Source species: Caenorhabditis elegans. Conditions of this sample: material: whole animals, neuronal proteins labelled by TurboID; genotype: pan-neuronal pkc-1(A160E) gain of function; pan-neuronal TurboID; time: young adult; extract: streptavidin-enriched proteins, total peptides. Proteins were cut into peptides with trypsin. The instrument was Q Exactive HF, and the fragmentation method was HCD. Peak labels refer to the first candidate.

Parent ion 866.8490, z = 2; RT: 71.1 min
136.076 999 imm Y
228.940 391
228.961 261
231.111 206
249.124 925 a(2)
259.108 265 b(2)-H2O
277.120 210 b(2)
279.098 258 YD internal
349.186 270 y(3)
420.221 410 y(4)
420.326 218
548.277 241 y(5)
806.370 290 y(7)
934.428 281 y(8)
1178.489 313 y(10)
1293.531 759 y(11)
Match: EFYDEDQEEQASSR
Probability: 99%
Molecular formula: C71H101N19O32 | Calculated mass: 1731.6860 Da | Share of listed intensity explained: 83% | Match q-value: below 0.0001 | Taxon: Caenorhabditis elegans | Observed mass: 1731.683 Da